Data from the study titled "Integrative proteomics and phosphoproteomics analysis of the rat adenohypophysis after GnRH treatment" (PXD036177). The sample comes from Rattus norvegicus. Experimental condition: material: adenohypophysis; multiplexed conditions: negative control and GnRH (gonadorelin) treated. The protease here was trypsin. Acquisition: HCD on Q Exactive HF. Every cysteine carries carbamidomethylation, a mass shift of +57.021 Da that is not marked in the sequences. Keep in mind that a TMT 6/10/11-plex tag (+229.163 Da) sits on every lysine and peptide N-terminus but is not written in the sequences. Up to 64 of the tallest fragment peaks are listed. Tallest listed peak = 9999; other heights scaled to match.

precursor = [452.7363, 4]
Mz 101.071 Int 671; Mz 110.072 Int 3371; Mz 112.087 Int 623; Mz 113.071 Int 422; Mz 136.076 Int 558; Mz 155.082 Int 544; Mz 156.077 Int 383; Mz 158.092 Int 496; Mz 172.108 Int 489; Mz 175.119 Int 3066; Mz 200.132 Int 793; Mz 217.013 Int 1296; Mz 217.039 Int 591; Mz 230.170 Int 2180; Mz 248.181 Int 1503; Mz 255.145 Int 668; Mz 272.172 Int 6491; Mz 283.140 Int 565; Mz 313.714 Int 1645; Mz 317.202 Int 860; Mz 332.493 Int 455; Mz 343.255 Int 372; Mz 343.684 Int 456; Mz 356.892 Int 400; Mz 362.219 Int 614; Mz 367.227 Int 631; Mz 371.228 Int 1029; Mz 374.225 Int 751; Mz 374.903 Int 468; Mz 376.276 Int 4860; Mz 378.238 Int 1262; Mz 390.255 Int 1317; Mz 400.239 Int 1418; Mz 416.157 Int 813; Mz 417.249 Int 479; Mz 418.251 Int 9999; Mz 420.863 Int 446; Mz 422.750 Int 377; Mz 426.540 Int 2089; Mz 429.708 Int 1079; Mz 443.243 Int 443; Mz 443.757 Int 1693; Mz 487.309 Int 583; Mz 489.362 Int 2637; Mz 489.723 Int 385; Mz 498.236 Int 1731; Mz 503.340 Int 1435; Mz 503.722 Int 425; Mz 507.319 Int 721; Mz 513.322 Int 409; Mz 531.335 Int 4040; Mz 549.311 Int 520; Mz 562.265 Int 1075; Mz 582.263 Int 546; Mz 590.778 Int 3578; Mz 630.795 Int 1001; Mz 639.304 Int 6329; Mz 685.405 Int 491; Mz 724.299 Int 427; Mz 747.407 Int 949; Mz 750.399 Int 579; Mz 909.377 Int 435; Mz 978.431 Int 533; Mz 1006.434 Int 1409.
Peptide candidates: {"STIPGQHGDREEPR": "very high"}
Explained intensity: 65%
Backbone bonds with an ion: 10 of 13
Order taken from the database: G8-D9, R10-E12
Identified fragments:
b2: 418.251
y2: 272.172
y11^2: 639.304
b3: 531.335
y10^2: 590.778
imm H: 110.072
y1: 175.119
intact tag: 230.170
y11^3: 426.540
y8^2: 498.236
a3: 503.340
b2-H2O: 400.239
a2: 390.255
y7^2: 429.708
y9^2: 562.265
y11-NH3^2: 630.795
b1: 317.202
imm Q: 101.071
y2-NH3: 255.145
imm R-NH3: 112.087
internal-PGQ: 283.140
y10-NH3^2: 582.263
internal-PG: 155.082
y8-NH3: 978.431
y1-NH3: 158.092
b5: 685.405
y5^2: 343.684
y8^3: 332.493
b3-H2O: 513.322
y8-NH3^2: 489.723